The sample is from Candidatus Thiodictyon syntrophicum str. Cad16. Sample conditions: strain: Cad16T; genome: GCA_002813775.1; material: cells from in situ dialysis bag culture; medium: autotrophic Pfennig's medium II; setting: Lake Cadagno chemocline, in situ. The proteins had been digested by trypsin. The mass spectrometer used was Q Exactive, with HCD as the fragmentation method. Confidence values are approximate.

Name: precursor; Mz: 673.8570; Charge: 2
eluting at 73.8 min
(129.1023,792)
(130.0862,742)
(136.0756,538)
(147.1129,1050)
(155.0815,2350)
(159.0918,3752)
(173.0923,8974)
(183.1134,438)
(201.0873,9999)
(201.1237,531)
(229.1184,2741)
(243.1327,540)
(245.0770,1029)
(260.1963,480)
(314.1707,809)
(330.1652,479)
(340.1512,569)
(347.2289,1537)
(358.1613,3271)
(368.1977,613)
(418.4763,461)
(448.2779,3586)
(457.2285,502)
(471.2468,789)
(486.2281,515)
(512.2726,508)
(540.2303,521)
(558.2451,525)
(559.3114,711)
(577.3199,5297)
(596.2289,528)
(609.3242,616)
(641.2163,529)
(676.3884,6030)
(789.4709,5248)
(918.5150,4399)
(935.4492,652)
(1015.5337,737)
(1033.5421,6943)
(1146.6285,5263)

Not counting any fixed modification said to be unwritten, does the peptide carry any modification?
None to report.

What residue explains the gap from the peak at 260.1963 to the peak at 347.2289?
Measured gap 87.0326 versus residue mass 87.0320: a match to serine (S).

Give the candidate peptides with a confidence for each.
AELDELVETSLK
Est. probability: 99%
Runners-up: -

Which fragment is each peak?
129.1023	y1-H2O
130.0862	y1-NH3
147.1129	y1
173.0923	a2
183.1134	SL-H2O internal
201.0873	b2
201.1237	SL internal
229.1184	LD internal
243.1327	EL internal
245.0770	DE internal
260.1963	y2
314.1707	b3
330.1652	VET internal
340.1512	ELD-H2O internal
347.2289	y3
358.1613	ELD internal
448.2779	y4
457.2285	DELV internal
471.2468	LDEL internal
540.2303	b5-H2O
558.2451	b5
559.3114	y5-H2O
577.3199	y5
676.3884	y6
789.4709	y7
918.5150	y8
1015.5337	y9-H2O
1033.5421	y9
1146.6285	y10

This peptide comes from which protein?
Phosphate ABC transporter ATP-binding protein (THSYN_05745, A0A2K8U4J4), residues 154 to 165.

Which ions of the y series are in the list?
y1, y2, y3, y4, y5, y6, y7, y8, y9 and y10.